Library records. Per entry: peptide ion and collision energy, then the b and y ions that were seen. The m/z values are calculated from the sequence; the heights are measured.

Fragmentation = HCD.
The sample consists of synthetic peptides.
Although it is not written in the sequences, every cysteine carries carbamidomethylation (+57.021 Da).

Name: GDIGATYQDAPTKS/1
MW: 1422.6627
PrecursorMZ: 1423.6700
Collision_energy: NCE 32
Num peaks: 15
234.145 370 y2+
335.193 170 y3+
343.161 100 b4+
414.198 250 b5+
432.245 999 y4+
503.282 819 y5+
515.246 400 b6+
618.309 260 y6+
678.309 200 b7+
746.368 200 y7+
909.431 310 y8+
921.395 120 b9+
992.432 220 b10+
1010.479 220 y9+
1251.622 240 y12+

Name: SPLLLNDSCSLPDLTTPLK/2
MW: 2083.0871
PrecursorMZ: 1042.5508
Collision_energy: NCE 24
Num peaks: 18
147.113 100 y1+
298.176 330 b3+
357.250 470 y3+
411.260 490 b4+
524.344 330 b5+
559.345 150 y5+
672.429 110 y6+
753.414 170 b7+
884.509 999 y8+
893.966 120 y16++
997.593 110 y9+
1084.625 370 y10+
1200.593 280 b11+
1244.656 260 y11+
1331.688 320 y12+
1446.714 270 y13+
1560.757 480 y14+
1673.841 380 y15+

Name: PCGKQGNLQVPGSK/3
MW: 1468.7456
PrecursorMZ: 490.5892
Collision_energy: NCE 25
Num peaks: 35
147.113 90 y1+
194.613 20 y4++
234.145 50 y2+
258.091 170 b2+
286.136 10 b5++
291.166 60 y3+
308.177 20 y6++
314.647 30 b6++
315.112 30 b3+
364.719 60 y7++
371.669 60 b7++
388.219 789 y4+
428.211 140 b8++
443.207 50 b4+
487.287 340 y5+
492.240 180 b9++
514.280 20 y10++
541.774 210 b10++
571.266 20 b5+
578.328 40 y11++
590.301 10 b11++
606.838 569 y12++
615.346 340 y6+
618.811 50 b12++
628.287 50 b6+
662.327 60 b13++
686.854 999 y13++
728.430 140 y7+
742.330 50 b7+
842.473 20 y8+
855.414 20 b8+
899.495 70 y9+
983.473 20 b9+
1027.553 20 y10+
1082.541 30 b10+